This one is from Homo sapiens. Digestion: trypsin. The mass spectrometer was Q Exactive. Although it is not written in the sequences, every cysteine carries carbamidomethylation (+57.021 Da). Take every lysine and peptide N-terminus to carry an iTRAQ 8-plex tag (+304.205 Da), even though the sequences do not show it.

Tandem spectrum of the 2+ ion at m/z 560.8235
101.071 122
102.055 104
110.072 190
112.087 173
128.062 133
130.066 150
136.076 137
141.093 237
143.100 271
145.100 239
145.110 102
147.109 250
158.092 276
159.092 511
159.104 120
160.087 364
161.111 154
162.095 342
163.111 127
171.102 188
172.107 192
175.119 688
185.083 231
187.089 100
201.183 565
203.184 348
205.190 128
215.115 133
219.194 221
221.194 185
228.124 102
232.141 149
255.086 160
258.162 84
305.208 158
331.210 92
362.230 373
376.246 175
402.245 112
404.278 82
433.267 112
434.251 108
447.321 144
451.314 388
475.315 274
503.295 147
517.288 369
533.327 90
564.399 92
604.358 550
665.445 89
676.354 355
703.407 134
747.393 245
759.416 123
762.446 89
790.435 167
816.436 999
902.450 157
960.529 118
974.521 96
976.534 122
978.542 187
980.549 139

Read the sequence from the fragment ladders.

Precursor at m/z 560.8235 and 2+, hence neutral mass 1119.632 Da.

y ladder from the C-terminus, baseline water + proton = 19.018:
y1 175.119: +156.101 = R
y2 232.141: +57.022 = G
y3 331.210: +99.069 = V
y4 517.288: +186.078 = W
y6 759.416: +242.128 = a gap, perhaps E + L/I
From the last y ion to the whole peptide (MH+): 361.22 = G with the terminal +304.21

The b series is read from the N-terminus and starts from a proton (1.007):
b1 362.230: +361.223 = G with the terminal +304.21
b2 475.315: +113.085 = L/I
b3 604.358: +129.043 = E
b4 790.435: +186.077 = W
How far from the last b ion to MH+ minus water? 312.19 = perhaps R + R

Calculated mass 1119.634 Da; matched peptide GLEWVGR. These steps cannot tell L from I.

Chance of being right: 99%
Fragment annotation: y(1) = 175.119; y(2) = 232.141; y(3) = 331.210; y(4) = 517.288; y(6) = 759.416; b(1) = 362.230; b(2) = 475.315; b(3) = 604.358; b(4) = 790.435; y(1)-NH3 = 158.092; y(2)-NH3 = 215.115; a(2) = 447.321; a(4) = 762.446; E immonium = 102.055; R-NH3 immonium = 112.087; W immonium = 159.092
Likely co-fragmented peptide: AGGADAVQTVTGGLR, 3+, precursor 559.65. Ions: y(4) = 402.245; y(5) = 503.295; b(5) = 676.354; y(7) = 703.407; b(6) = 747.393; b(8) = 974.521